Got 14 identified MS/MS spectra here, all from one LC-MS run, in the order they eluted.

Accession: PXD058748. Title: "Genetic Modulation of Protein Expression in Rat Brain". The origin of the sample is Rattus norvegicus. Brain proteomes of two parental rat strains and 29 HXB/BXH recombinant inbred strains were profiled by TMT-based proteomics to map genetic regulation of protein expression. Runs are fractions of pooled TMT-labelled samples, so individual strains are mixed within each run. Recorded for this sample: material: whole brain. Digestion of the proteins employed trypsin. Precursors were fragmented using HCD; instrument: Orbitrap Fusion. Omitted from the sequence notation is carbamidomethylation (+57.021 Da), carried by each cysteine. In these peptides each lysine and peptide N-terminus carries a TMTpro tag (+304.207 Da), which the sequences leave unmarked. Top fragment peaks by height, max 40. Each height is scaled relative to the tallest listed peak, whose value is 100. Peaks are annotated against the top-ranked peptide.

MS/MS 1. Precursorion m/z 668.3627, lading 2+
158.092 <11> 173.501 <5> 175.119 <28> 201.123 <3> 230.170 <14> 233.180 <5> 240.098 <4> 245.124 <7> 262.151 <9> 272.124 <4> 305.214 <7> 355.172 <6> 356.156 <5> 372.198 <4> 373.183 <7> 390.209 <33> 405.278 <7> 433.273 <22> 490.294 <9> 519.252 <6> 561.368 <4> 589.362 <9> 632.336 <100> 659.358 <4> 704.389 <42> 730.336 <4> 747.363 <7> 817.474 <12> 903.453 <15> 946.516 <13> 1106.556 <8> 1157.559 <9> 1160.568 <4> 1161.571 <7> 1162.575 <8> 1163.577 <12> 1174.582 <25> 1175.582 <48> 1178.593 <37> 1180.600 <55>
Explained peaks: y1 (175.12), y2 (262.15), y3 (390.21), y4 (519.25), y5 (632.34), y6 (747.36), y8 (903.45), b1 (433.27), b2 (490.29), b3 (589.36), b4 (704.39), b5 (817.47), b6 (946.52), y1-NH3 (158.09), y2-NH3 (245.12), y3-H2O (372.20), y3-NH3 (373.18), y6-NH3 (730.34), a1 (405.28), a3 (561.37), parent-H2O++ (659.36), internal GVD (272.12), intact tag (305.21)
Candidate sequences:
#1 QGVDLEQSR | confident
Chemical formula: C49[13C]7H95N15[15N]2O20 | Precursor neutral mass: 1334.711 Da

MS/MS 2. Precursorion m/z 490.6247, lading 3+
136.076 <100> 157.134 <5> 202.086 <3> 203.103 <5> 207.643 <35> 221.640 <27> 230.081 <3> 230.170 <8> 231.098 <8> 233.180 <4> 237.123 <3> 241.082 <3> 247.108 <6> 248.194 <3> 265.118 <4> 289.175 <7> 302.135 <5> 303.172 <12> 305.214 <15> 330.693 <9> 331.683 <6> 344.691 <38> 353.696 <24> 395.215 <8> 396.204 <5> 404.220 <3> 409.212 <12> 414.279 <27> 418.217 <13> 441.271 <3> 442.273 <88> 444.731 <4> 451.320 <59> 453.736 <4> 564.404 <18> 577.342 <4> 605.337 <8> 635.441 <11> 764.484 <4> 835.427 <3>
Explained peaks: y1 (451.32), y2 (564.40), y3 (635.44), y4 (764.48), b1 (442.27), b1++ (221.64), b2 (605.34), b2++ (303.17), b3++ (353.70), b4 (835.43), b4++ (418.22), b5++ (453.74), b3-H2O++ (344.69), b4-H2O++ (409.21), b5-H2O++ (444.73), a1 (414.28), a2 (577.34), internal TE-CO (203.10), internal TE (231.10), internal YT-CO (237.12), internal YT-H2O (247.11), internal YT (265.12), internal TEA (302.14), imm Y (136.08), intact tag (305.21)
Candidate sequences:
#1 HYTEAIK | confident
Chemical formula: C55[13C]14H110N12[15N]4O18 | Precursor neutral mass: 1468.852 Da

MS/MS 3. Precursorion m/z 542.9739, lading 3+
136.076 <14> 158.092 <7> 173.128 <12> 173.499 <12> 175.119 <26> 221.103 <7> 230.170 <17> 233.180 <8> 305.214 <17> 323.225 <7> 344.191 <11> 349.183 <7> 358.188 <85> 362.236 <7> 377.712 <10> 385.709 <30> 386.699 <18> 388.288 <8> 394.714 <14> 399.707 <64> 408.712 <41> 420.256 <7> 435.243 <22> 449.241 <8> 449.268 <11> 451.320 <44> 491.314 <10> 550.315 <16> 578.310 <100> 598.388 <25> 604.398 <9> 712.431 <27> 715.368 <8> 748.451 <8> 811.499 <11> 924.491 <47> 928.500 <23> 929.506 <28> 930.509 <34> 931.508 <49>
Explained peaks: y1 (451.32), y2 (598.39), y3 (712.43), y4 (811.50), b1 (362.24), b2 (449.27), b3 (578.31), b4 (715.37), b4++ (358.19), b5++ (408.71), b4-H2O++ (349.18), b5-H2O++ (399.71), b6-H2O++ (449.24), a3 (550.32), intact tag (305.21)
Candidate sequences:
#1 GSEHTVNFK | confident
Chemical formula: C60[13C]14H117N15[15N]4O21 | Precursor neutral mass: 1625.900 Da

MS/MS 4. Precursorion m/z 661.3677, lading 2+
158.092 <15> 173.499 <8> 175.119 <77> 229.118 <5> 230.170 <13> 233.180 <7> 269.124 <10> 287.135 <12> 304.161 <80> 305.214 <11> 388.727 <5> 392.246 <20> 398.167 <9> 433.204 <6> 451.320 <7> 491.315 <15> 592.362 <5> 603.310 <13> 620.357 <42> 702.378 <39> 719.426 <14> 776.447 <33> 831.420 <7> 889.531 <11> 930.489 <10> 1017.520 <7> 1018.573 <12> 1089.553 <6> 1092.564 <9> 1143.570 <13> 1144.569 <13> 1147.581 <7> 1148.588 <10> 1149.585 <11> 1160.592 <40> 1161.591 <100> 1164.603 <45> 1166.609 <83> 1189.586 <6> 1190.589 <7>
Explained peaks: y1 (175.12), y2 (304.16), y3 (433.20), y5 (603.31), y6 (702.38), y7 (831.42), y8 (930.49), b1 (392.25), b2 (491.32), b3 (620.36), b4 (719.43), b5 (776.45), b6 (889.53), b7 (1018.57), y1-NH3 (158.09), y2-NH3 (287.14), a3 (592.36), internal VE (229.12), intact tag (305.21)
Candidate sequences:
#1 SVEVGLEER | confident
Chemical formula: C50[13C]7H97N13[15N]2O20 | Precursor neutral mass: 1320.721 Da

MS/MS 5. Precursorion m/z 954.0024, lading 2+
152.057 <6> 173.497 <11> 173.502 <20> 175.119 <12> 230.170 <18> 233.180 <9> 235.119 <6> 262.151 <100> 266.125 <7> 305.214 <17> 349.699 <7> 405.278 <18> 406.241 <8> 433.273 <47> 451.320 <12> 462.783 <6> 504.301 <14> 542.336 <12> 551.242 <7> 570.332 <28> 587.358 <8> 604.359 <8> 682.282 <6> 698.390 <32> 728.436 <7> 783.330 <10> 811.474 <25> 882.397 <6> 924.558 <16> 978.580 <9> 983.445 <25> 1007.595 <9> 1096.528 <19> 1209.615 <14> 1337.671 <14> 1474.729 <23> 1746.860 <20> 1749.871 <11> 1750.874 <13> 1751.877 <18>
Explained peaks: y1 (175.12), y2 (262.15), y5 (551.24), y6 (682.28), y7 (783.33), y8 (882.40), y9 (983.45), y10 (1096.53), y11 (1209.62), y12 (1337.67), y13 (1474.73), b1 (433.27), b2 (570.33), b3 (698.39), b4 (811.47), b5 (924.56), b6-H2O (1007.60), b8-H2O++ (604.36), a1 (405.28), a2 (542.34), internal HQ (266.13), intact tag (305.21)
Candidate sequences:
#1 QHQLITVTMSSDSR | confident
Chemical formula: C73[13C]7H136N22[15N]2O27S | Precursor neutral mass: 1905.990 Da

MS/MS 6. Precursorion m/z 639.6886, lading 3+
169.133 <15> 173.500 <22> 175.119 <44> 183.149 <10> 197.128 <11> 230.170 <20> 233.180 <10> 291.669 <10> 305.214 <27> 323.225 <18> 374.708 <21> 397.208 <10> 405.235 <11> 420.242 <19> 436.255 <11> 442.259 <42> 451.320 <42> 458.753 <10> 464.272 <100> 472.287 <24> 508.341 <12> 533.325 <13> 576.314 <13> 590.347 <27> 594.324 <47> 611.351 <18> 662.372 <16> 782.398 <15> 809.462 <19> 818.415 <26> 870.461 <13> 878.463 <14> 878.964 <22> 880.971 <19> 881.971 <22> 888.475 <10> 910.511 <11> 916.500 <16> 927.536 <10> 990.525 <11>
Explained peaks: y1 (451.32), y2 (611.35), y3++ (374.71), y5 (916.50), y5++ (458.75), b1 (420.24), b2 (533.33), b3 (590.35), b6 (888.48), y2-NH3 (594.32), b6-H2O (870.46), intact tag (305.21)
Candidate sequences:
#1 DLGPNSIPAHCK | confident
Chemical formula: C71[13C]14H139N19[15N]4O24S | Precursor neutral mass: 1916.044 Da

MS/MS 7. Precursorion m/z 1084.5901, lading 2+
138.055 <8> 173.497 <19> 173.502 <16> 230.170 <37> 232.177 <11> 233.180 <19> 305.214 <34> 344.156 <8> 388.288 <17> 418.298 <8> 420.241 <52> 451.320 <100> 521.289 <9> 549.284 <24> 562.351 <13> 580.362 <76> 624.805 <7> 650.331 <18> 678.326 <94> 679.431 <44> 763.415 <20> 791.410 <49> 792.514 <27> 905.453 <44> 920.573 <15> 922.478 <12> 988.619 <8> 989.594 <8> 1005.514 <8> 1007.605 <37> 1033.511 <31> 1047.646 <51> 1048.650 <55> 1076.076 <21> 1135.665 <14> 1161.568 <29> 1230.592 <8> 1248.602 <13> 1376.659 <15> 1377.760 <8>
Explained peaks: y1 (451.32), y2 (580.36), y3 (679.43), y4 (792.51), y5 (920.57), y6 (1007.61), y7 (1135.67), y9 (1377.76), b1 (420.24), b2 (549.28), b3 (678.33), b4 (791.41), b5 (905.45), b6 (1033.51), b7 (1161.57), b8 (1248.60), b9 (1376.66), y2-H2O (562.35), y6-H2O (989.59), b8-H2O (1230.59), a2 (521.29), a3 (650.33), a4 (763.42), a6 (1005.51), parent-NH3++ (1076.08), internal QQS (344.16), intact tag (305.21)
Candidate sequences:
#1 DEEINQQSQLVEK | confident
Chemical formula: C80[13C]14H156N20[15N]4O33 | Precursor neutral mass: 2167.166 Da

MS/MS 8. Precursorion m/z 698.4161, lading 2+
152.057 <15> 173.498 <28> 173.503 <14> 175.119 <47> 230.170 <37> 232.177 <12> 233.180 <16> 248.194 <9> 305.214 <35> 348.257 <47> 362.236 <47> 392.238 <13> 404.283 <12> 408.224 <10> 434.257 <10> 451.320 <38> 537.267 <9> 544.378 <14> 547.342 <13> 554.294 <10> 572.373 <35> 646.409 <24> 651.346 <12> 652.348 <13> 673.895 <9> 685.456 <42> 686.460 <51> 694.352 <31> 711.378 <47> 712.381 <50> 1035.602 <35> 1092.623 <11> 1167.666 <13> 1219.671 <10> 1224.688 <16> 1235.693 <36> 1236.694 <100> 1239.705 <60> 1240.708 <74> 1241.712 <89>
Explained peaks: y1 (175.12), y6 (711.38), b1 (362.24), b3 (572.37), b4 (685.46), y6-NH3 (694.35), a3 (544.38), internal PPVN (408.22), internal PPVNE (537.27), intact tag (305.21)
Candidate sequences:
#1 GPILPPVNER | probable
Chemical formula: C57[13C]7H107N15[15N]2O17 | Precursor neutral mass: 1394.818 Da

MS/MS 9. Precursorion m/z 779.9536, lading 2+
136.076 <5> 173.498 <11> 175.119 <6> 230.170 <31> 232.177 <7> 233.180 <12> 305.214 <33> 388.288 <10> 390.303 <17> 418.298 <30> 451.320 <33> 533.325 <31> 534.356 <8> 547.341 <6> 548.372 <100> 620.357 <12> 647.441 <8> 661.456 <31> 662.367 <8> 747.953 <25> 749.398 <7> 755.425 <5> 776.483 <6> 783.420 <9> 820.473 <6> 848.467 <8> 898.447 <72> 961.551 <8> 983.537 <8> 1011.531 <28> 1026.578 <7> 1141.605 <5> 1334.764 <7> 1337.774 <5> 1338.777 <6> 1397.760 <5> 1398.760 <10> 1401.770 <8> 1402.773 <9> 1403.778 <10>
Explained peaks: y1 (451.32), y7 (1141.61), b1 (418.30), b2 (547.34), b3 (662.37), b4 (749.40), b5 (848.47), b6 (961.55), y2-CH4SO (534.36), y3-CH4SO (647.44), a1 (390.30), a5 (820.47), parent-CH4SO++ (747.95), intact tag (305.21)
Candidate sequences:
#1 LEDSVLM(+15.99)K | confident
Chemical formula: C56[13C]14H121N11[15N]4O21S | Precursor neutral mass: 1557.893 Da

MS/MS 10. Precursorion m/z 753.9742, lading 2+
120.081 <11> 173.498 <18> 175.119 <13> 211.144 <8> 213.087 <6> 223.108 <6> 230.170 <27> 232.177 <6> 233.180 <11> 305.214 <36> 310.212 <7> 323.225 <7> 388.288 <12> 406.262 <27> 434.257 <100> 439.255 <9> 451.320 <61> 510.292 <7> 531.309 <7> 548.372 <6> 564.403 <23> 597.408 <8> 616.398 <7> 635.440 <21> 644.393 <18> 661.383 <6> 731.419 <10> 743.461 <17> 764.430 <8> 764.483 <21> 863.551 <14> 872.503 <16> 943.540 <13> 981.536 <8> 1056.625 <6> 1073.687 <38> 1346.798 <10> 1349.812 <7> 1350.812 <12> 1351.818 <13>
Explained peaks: y1 (451.32), y2 (564.40), y3 (635.44), y4 (764.48), y5 (863.55), y7 (1073.69), b1 (434.26), b2 (531.31), b3 (644.39), b4 (743.46), b5 (872.50), b6 (943.54), b7 (1056.63), a1 (406.26), a3 (616.40), internal PL (211.14), internal PLV (310.21), internal PLVE (439.26), internal PLVEA (510.29), intact tag (305.21)
Candidate sequences:
#1 EPLVEALK | confident
Chemical formula: C57[13C]14H121N11[15N]4O19 | Precursor neutral mass: 1505.934 Da

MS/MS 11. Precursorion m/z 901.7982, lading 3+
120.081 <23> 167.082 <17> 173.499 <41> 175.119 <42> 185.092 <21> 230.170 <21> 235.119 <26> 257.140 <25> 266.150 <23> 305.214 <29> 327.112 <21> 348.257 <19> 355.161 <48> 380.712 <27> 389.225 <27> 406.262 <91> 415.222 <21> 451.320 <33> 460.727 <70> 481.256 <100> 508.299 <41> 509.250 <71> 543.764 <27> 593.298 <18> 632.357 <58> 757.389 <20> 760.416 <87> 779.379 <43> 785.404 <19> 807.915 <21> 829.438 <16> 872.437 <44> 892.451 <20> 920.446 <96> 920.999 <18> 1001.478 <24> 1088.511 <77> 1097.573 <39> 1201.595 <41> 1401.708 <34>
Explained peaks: y1 (175.12), y4 (508.30), y6 (785.40), y7 (872.44), y8 (1001.48), y9 (1088.51), y10 (1201.60), y12 (1401.71), b1 (406.26), b3 (632.36), b4 (760.42), b5 (920.45), a5 (892.45), internal PS-H2O (167.08), internal PS (185.09), internal PH (235.12), internal PEQ (355.16), intact tag (305.21)
Candidate sequences:
#1 TPEQCPSVVSLLSESYNPHVR | confident
Chemical formula: C111[13C]7H188N30[15N]2O38S | Precursor neutral mass: 2702.373 Da

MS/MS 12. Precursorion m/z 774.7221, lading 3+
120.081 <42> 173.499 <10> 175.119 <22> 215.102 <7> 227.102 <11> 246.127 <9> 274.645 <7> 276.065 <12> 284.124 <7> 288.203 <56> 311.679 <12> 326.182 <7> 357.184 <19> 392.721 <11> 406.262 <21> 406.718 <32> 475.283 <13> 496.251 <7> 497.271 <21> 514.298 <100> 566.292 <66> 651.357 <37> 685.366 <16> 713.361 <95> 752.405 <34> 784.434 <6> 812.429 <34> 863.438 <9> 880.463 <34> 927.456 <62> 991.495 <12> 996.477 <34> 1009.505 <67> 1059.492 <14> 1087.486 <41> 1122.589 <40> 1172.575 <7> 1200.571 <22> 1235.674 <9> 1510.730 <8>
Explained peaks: y1 (175.12), y2 (288.20), y4 (514.30), y5 (651.36), y5++ (326.18), y6 (752.41), y7 (880.46), y8 (1009.51), y9 (1122.59), y10 (1235.67), y12 (1510.73), b1 (406.26), b2 (566.29), b3 (713.36), b4 (812.43), b5 (927.46), b6 (1087.49), b7 (1200.57), y4-NH3 (497.27), y7-NH3 (863.44), y8-H2O (991.50), y8-H2O++ (496.25), a3 (685.37), a4 (784.43), a6 (1059.49), a7 (1172.58), internal VD (215.10), internal PE (227.10), internal DC (276.07), imm F (120.08)
Candidate sequences:
#1 TCFVDCLIEQTHPEIR | confident
Chemical formula: C94[13C]7H161N25[15N]2O31S2 | Precursor neutral mass: 2321.144 Da

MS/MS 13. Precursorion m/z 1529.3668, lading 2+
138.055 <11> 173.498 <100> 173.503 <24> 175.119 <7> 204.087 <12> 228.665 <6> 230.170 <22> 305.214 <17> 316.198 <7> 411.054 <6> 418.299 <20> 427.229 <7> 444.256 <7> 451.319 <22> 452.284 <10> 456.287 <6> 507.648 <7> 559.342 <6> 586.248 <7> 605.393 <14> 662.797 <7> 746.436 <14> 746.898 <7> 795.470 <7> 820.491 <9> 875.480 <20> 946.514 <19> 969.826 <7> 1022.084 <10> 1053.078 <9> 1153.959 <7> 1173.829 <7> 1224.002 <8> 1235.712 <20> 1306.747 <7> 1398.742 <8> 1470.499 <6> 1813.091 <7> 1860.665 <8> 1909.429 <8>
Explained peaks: y1 (175.12), y4 (444.26), y13 (1235.71), y14 (1306.75), b1 (418.30), b4 (746.44), b5 (875.48), b6 (946.51), y4-NH3 (427.23), internal PGLAL (452.28), intact tag (305.21)
Candidate sequences:
#1 LAQEEAPGLALSAPVAPAAPVATLAPATR | probable
Chemical formula: C131[13C]7H230N34[15N]2O41 | Precursor neutral mass: 3056.719 Da

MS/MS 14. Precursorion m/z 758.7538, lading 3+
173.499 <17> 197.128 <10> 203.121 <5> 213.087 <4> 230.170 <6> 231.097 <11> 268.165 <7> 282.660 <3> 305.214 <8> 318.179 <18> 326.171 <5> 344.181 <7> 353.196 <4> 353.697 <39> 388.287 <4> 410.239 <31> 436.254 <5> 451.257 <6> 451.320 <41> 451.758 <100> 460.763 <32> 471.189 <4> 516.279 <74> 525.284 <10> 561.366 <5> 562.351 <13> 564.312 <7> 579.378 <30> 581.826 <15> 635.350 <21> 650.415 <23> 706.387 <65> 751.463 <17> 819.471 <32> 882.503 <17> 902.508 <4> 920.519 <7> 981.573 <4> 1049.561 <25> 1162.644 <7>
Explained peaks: y1 (451.32), y2 (579.38), y3 (650.42), y4 (751.46), y5 (882.50), y6 (981.57), b1 (436.25), b2 (564.31), b3 (635.35), b4 (706.39), b5 (819.47), b6 (920.52), b7 (1049.56), b8 (1162.64), y2-H2O (561.37), y2-NH3 (562.35), b6-H2O (902.51), internal TE-H2O (213.09), internal TE (231.10), internal ITE-H2O (326.17), internal ITE (344.18), intact tag (305.21)
Candidate sequences:
#1 MQAAITELMVMTAQK | confident
Chemical formula: C86[13C]14H174N20[15N]4O28S3 | Precursor neutral mass: 2273.240 Da